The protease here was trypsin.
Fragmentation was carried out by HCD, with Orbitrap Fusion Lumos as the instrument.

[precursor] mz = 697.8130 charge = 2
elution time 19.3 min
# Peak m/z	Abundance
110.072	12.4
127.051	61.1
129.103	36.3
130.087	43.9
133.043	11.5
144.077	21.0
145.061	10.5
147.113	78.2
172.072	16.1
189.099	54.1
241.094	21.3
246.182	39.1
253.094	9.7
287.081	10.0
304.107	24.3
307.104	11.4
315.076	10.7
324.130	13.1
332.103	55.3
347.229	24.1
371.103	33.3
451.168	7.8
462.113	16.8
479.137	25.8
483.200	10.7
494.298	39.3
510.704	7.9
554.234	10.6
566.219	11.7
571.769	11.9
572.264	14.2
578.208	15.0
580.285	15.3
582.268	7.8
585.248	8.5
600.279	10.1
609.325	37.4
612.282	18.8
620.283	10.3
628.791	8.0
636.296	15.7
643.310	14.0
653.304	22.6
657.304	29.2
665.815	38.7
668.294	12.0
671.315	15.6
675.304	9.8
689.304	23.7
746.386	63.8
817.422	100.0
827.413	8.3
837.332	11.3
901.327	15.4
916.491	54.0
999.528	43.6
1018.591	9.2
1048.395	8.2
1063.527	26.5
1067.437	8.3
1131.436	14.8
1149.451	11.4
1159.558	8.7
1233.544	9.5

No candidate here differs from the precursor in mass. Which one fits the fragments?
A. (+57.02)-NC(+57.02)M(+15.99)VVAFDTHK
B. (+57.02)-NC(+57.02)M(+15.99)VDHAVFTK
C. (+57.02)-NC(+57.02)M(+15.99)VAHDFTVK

(C)
Matching the b and y ions to the spectrum gives 9 for A, 12 for B and 18 for C.

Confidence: 85%
Peak assignments:
- 817.422: y7
- 147.113: y1
- 746.386: y6
- 332.103: b2
- 916.491: y8
- 130.087: y1-NH3
- 999.528: y9-CH4SO
- 494.298: y4
- 246.182: y2
- 665.815: precursor-CH4SO 2+
- 609.325: y5
- 129.103: y1-H2O
- 1063.527: y9
- 479.137: b3
- 304.107: a2
- 347.229: y3
- 689.304: precursor-NH3 2+
- 144.077: a1
- 612.282: y10 2+
- 462.113: b3-NH3
- 172.072: b1
- 901.327: b7
- 580.285: y10-CH4SO 2+
- 578.208: b4
- 1131.436: b9-H2O
- 324.130: internal AHD
- 110.072: imm H
- 566.219: b9-H2O 2+
- 133.043: imm C(cam)
- 1149.451: b9
- 837.332: b7-CH4SO
- 315.076: b2-NH3
- 253.094: internal HD
- 1159.558: y10-CH4SO
- 585.248: b5-CH4SO
- 1048.395: b8
- 451.168: b7 2+